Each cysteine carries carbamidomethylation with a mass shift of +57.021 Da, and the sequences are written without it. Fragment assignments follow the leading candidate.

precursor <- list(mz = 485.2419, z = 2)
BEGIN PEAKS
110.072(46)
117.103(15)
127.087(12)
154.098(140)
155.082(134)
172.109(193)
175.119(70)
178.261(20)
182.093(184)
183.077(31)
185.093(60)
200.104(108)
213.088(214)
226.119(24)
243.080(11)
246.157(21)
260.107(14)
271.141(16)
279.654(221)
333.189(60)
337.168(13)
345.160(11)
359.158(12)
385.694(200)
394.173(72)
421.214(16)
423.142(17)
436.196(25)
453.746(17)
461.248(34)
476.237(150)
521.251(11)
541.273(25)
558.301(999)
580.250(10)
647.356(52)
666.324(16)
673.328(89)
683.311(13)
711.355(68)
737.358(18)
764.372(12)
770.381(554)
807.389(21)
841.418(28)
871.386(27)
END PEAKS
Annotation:
175.119 → y1
246.157 → y2
333.189 → y3
461.248 → y4
558.301 → y5
279.654 → y5++
673.328 → y6
337.168 → y6++
770.381 → y7
385.694 → y7++
841.418 → y8
421.214 → y8++
200.104 → b2
541.273 → y5-NH3
271.141 → y5-NH3++
182.093 → b2-H2O
183.077 → b2-NH3
394.173 → b4-H2O
172.109 → a2
476.237 → prec-H2O++
185.093 → PD-CO internal
213.088 → PD internal
226.119 → PQ internal
Peptide matches:
  QAPDPQSAR, 99%
Molecular formula: C39H64N14O15 | Error: +1.7 ppm | Matched intensity: 82% | Protein match: DNA gyrase subunit A (gyrA, Q2K8E2) | Residues: 373-381 | Organism: Rhizobium etli | Observed mass: 968.469 Da | Residues whose order the peaks leave open: none

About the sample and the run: The material is from Rhizobium etli CFN 42. Sample conditions: strain: CFN42; material: free-living cells; setting: free-living culture; time: 6 h growth; medium: minimal medium with ammonium chloride and succinate. Proteolytic enzyme: trypsin. Fragmentation: HCD; instrument: LTQ.